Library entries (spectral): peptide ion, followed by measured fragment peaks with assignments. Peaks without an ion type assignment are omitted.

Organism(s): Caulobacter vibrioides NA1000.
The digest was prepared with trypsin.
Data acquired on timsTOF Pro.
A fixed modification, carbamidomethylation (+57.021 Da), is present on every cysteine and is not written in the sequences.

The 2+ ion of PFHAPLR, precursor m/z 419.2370
217.137  198 <a2>;
257.139  919 <internal FH-CO>;
271.171  283 <y2-NH3>;
285.131  461 <internal FH>;
354.194  147 <a3>;
356.172  310 <internal FHA>;
368.226  3127 <y3-NH3>;
370.707  252 <y6++>;
385.254  5127 <y3>;
439.268  473 <y4-NH3>;
456.291  7852 <y4>;
550.271  128 <b5>;
576.322  481 <y5-NH3>;
593.351  10000 <y5>;
723.380  163 <y6-NH3>;
740.416  3113 <y6>
Assignment confidence: confident, 98%

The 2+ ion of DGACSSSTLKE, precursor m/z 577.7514
226.080  409 <b3-H2O>;
244.089  599 <b3>;
276.153  1844 <y2>;
376.127  585 <a4>;
389.238  427 <y3>;
404.121  958 <b4>;
490.282  1533 <y4>;
568.748  854 <parent-H2O++>;
646.342  327 <y6-H2O>;
647.204  298 <b7-H2O>;
664.348  5859 <y6>;
733.362  1120 <y7-H2O>;
751.381  9927 <y7>;
893.405  1482 <y8-H2O>;
894.380  908 <y8-NH3>;
911.412  10000 <y8>;
982.450  1530 <y9>
Assignment confidence: confident, 99%

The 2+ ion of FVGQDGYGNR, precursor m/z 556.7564
219.148  248 <a2>;
346.178  338 <y3>;
566.265  2096 <y5>;
681.297  1577 <y6>;
792.328  1172 <y7-NH3>;
809.357  798 <y7>;
849.334  577 <y8-NH3>;
866.373  10000 <y8>;
965.444  870 <y9>
Assignment confidence: confident, 99%

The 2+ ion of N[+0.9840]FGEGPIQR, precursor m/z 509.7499
235.105  2622 <a2>;
257.161  428 <y4++>;
263.099  826 <b2>;
303.172  977 <y2>;
320.126  512 <b3>;
334.137  205 <internal FGE>;
416.260  271 <y3>;
449.163  296 <b4>;
496.288  417 <y4-NH3>;
500.746  340 <parent-H2O++>;
513.312  1270 <y4>;
570.335  7578 <y5>;
698.309  318 <b7-H2O>;
699.376  2140 <y6>;
738.384  461 <y7-H2O>;
756.395  10000 <y7>;
903.468  782 <y8>
Assignment confidence: confident, 99%